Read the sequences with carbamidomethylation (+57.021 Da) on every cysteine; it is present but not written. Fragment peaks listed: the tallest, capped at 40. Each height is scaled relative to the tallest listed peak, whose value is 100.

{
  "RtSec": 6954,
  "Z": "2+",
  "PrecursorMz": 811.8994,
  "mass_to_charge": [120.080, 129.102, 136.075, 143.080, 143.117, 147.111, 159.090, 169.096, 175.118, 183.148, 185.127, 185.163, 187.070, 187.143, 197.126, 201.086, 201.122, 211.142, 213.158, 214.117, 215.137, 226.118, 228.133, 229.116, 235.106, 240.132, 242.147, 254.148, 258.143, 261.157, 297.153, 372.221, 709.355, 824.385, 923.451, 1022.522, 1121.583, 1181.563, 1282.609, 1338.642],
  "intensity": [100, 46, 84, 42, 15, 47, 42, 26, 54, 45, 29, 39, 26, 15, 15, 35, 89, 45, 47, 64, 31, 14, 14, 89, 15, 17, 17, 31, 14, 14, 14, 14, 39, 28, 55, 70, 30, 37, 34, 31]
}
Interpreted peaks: immonium F = 120.080, b2 = 143.080, y1 = 175.118, b3 = 214.117, y6 = 709.355, y7 = 824.385, y8 = 923.451, y9 = 1022.522, y10 = 1121.583, y12 = 1338.642
Putative peptide: AAAAGCVVVDNSSVFR (99%)
Calculated monoisotopic mass: 1621.7882 Da
Precursor mass error: -2.5 ppm
Intensity explained: 34%
Bonds covered: 9 of 15
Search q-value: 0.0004
From protein: Semialdehyde dehydrogenase NAD-binding domain-containing protein (PANT1444_LOCUS19411, A0A7S0I1P1)
Taxon: Phaeocystis antarctica
Observed mass: 1621.784 Da
Residues the ladder does not order: G5-C6, N11-F15

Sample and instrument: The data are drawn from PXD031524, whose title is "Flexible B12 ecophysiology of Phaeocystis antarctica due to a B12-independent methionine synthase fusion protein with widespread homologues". The sample derives from Phaeocystis antarctica. Tryptic digests of culture proteins; trap and C18 reverse-phase nano-LC (140 min gradient) on a Q Exactive Orbitrap, data-dependent top-10 MS2, label-free. The sample was digested using trypsin. Spectra were acquired on Q Exactive.